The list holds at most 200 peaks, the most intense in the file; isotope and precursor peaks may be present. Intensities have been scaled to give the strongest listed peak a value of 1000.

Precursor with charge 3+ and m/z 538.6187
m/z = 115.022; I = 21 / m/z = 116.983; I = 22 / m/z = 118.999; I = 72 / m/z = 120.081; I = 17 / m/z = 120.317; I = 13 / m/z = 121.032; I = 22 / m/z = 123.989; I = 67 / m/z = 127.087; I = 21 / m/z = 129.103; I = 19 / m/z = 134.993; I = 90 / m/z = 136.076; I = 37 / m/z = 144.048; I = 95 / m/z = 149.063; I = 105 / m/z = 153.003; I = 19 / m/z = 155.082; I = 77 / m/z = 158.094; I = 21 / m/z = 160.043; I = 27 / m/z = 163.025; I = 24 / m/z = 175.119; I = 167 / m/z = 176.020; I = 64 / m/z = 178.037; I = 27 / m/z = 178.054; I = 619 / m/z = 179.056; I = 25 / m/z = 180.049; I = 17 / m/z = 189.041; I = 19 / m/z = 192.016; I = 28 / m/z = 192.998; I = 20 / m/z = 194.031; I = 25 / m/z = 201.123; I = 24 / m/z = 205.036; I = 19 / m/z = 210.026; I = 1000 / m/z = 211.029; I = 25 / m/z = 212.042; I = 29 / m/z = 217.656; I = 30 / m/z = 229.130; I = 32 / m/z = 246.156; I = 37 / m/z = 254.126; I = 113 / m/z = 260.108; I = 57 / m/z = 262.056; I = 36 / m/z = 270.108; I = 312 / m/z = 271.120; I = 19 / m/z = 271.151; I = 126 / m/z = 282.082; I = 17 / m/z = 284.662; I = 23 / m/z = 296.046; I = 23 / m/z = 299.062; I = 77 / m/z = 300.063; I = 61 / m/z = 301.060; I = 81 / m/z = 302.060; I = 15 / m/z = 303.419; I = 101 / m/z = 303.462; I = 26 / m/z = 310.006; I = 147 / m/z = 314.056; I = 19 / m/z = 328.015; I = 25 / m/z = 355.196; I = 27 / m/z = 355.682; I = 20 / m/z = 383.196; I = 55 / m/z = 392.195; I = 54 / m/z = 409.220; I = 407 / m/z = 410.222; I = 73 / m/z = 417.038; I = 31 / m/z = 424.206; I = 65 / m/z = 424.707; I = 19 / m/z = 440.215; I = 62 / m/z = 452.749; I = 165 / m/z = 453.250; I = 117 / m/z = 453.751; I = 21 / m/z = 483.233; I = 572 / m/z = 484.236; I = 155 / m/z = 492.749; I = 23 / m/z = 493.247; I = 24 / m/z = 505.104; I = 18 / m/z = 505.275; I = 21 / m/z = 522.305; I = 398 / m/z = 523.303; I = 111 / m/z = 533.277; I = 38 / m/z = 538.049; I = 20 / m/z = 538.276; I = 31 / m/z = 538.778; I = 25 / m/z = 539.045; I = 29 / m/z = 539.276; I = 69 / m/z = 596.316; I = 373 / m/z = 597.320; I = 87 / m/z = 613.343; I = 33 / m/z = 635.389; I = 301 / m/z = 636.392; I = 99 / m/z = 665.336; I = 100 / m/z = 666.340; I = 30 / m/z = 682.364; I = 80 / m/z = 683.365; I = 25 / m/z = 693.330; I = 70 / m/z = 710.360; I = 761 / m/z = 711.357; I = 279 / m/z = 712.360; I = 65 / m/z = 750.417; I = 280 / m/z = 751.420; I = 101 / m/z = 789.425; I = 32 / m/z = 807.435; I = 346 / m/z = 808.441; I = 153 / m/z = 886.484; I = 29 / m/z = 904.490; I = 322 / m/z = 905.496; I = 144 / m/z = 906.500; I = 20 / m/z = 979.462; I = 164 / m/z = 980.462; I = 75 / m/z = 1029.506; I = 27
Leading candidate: NRPDLNPGDLLYAR [0.99]
Mods: none; Precursor error: +1.3 ppm; Bond coverage: 11 of 13; From protein: Exosome complex component RRP40 (Dvir\GJ22758, B4LVK2); Measured neutral mass: 1612.834 Da
Peak labels: b6 at 710.360, b4 at 483.233, y3 at 409.220, y4 at 522.305, b5 at 596.316, y7 at 807.435, y8 at 904.490, int PGD at 270.108, y5 at 635.389, y6 at 750.417, y1 at 175.119, y8^2 at 452.749, b9 at 979.462, b4+i at 484.236, y7+i at 808.441, y8+i at 905.496, b2 at 271.151, y8^2+i at 453.250, b2-17 at 254.126, y4+i at 523.303, y6+i at 751.420, y5+i at 636.392, b5+i at 597.320, a6 at 682.364, int PG at 155.082, b9+i at 980.462, y3+i at 410.222, b6-17 at 693.330, b8-17^2 at 424.206, int PDLN at 440.215, int PGDL at 383.196, y3-17 at 392.195, Y immonium at 136.076, y2 at 246.156, y2-17 at 229.130, y7-18 at 789.425, y8-18 at 886.484, a6+i at 683.365, y8^2+2i at 453.751, int PG-28 at 127.087, y1-17 at 158.094, y4-17 at 505.275, y8+2i at 906.500, b6^2 at 355.682, b8-17^2+i at 424.707

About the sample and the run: Organism: Drosophila virilis. Conditions of this sample: treatment: FLAG pull-down of MSL2vir-FLAG; extract: anti-FLAG affinity purification, on-bead tryptic digest. The peptides come from proteins digested with trypsin. The mass spectrometer used was Q Exactive HF, with HCD as the fragmentation method.